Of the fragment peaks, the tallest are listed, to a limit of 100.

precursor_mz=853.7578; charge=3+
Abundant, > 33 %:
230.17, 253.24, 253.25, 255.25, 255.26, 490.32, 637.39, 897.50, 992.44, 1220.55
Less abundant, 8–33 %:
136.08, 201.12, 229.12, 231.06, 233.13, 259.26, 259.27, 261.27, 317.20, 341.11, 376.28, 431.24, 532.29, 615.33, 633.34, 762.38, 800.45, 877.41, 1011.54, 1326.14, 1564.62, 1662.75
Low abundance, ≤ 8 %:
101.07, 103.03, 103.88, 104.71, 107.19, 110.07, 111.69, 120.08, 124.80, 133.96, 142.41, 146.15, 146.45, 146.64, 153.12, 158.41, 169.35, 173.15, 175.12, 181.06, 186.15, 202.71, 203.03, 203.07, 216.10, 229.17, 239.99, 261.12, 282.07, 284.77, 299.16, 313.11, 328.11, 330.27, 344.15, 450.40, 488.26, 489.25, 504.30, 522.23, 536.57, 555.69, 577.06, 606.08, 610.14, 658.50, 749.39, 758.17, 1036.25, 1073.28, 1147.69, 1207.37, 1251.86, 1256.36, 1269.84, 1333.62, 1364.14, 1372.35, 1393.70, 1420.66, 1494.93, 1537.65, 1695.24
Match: [TMT6plex]-SNTTEDDLDISQNPYFNK[TMT6plex] - confident
Calculated monoisotopic mass: 2558.2542 Da
Error: -1.0 ppm
Bond coverage: 16 of 17
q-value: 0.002
Source protein: ATP synthase mitochondrial F1 complex assembly factor 1 (MGAL_10B051296, A0A8B6GT37)
Neutral mass: 2558.252 Da
Peptide ends: one end was not made by the enzyme
Order taken from the database: L8-D9
Interpreted peaks:
ion	m/z
y1	376.28
y2	490.32
y3	637.39
y4	800.45
y5	897.50
y6	1011.54
b1	317.20
b2	431.24
b3	532.29
b4	633.34
b5	762.38
b6	877.41
b7	992.44
b9	1220.55
b10	1333.62
b11	1420.66
b13	1662.75
b4-H2O	615.33
a3	504.30
internal-IS	201.12
internal-DD-CO	203.07
internal-NT	216.10
internal-DL	229.12
internal-DD	231.06
internal-PY-CO	233.13
internal-PY	261.12
internal-DDL	344.15
internal-NPYF	522.23
Q immonium	101.07
F immonium	120.08
Y immonium	136.08
cleaved tag	230.17

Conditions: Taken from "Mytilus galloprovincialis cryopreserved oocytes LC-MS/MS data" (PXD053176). Sample origin: Mytilus galloprovincialis. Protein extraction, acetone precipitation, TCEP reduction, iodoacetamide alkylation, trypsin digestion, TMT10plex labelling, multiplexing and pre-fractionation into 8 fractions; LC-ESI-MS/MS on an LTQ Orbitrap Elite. The sample: material: oocytes; multiplexed conditions: seawater control, DMSO 1.5 M, ethylene glycol 1.5 M, each cryoprotectant with flash freezing or monitored slow freezing; fraction: 3. Protein digestion was performed with trypsin. Recorded on LTQ Orbitrap Elite.